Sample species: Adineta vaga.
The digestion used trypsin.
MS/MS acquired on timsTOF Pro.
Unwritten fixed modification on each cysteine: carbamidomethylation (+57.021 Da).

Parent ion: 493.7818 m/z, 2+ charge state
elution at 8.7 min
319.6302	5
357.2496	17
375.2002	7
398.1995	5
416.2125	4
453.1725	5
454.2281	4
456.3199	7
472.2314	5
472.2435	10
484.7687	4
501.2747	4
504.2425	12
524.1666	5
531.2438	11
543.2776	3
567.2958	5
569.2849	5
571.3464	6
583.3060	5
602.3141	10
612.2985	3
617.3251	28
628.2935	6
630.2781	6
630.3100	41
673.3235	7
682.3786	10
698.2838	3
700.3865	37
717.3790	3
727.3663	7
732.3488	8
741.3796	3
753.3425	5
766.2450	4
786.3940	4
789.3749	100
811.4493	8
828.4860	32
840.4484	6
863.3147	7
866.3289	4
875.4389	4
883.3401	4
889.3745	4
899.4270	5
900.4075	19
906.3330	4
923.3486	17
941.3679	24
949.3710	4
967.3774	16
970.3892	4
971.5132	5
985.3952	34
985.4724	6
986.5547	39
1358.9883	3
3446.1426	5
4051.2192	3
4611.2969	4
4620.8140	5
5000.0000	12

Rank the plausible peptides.
- SAKEDVPIK	very high, 99%

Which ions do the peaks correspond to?
630.3100 [b6], 986.5547 [parent], 700.3865 [y6], 828.4860 [y7], 357.2496 [y3], 531.2438 [b5], 472.2435 [int KEDV], 682.3786 [y6-H2O], 602.3141 [a6], 811.4493 [y7-NH3], 456.3199 [y4], 727.3663 [b7], 840.4484 [b8], 571.3464 [y5], 398.1995 [b4-H2O], 484.7687 [parent-H2O^2+], 416.2125 [b4], 612.2985 [b6-H2O]

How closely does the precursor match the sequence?
Theory gives m/z 493.7795; the error is then +4.7 ppm.